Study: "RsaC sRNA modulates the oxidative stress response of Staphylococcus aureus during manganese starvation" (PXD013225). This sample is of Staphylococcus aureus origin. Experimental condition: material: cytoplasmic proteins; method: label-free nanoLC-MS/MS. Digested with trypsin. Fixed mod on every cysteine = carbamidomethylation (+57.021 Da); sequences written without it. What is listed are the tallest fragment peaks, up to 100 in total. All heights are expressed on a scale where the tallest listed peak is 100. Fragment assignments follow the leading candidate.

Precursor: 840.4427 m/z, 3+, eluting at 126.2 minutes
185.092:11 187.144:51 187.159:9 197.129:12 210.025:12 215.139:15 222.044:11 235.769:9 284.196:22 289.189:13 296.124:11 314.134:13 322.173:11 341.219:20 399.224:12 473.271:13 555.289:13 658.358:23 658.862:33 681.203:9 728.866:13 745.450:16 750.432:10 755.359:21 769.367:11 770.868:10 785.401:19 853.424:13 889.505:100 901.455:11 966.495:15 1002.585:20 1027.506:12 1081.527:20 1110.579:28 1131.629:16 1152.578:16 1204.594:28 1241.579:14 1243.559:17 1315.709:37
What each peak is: 289.189 -> y3, 745.450 -> y7, 889.505 -> y9, 1002.585 -> y10, 1131.629 -> y11, 1315.709 -> y13, 658.358 -> y13^2, 215.139 -> b2, 1204.594 -> b12, 197.129 -> b2-18, 187.144 -> a2, 185.092 -> internal-PS, 296.124 -> internal-PSE-18, 314.134 -> internal-PSE, 658.862 -> y13^2 13C
Assignment: TLNSCGVKTAATPSEIGSTLIEAAK, 0.90
Mods: only the fixed ones
Monoisotopic mass: 2518.2949 Da
Matched intensity: 52%
Bond coverage: 7 of 24
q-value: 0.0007
Protein match: Succinate--CoA ligase [ADP-forming] subunit alpha (sucD, P66866)
Protein positions: 265-289
Organism: Staphylococcus aureus